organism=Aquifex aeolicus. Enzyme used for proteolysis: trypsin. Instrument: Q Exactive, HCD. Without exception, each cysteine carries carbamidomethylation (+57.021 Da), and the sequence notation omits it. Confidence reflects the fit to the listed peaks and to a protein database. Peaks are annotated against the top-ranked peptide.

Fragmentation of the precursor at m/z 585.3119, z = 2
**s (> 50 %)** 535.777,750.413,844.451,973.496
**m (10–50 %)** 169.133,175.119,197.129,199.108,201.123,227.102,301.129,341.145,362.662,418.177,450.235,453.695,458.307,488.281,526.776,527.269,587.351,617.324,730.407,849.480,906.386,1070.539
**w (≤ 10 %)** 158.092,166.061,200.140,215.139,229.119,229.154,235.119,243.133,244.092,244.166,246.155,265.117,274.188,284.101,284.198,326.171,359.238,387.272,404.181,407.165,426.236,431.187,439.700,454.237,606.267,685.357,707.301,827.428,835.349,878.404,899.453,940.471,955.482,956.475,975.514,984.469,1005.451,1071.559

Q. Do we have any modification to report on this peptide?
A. No modification to report.

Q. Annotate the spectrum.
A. {"175.12": "y1 +R", "246.16": "y2 +A", "359.24": "y3 +I", "488.28": "y4 +E", "617.32": "y5 +E", "730.41": "y6 +I", "844.45": "y7 +N", "973.50": "y8 +E", "1070.54": "y9 +P", "535.78": "y9^2", "197.13": "b2 +VP", "326.17": "b3 +E", "158.09": "y1-17", "827.43": "y7-17", "955.48": "y8-18", "956.48": "y8-17", "526.78": "y9-18^2", "527.27": "y9-17^2", "169.13": "a2", "199.11": "PE-28 internal", "215.14": "IE-28 internal", "227.10": "PE internal", "243.13": "IE internal", "244.09": "EN internal", "341.15": "PEN internal"}

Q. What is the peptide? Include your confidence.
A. VPENIEEIAR - high, 99%
Likely co-fragmented peptide: YHPHGDQAVYEALVR (3+), giving y2 274.19, b2 301.13, y3 387.27, y4 458.31, y5 587.35, y6 750.41, b7 835.35, y7 849.48, b8 906.39, b9 1005.45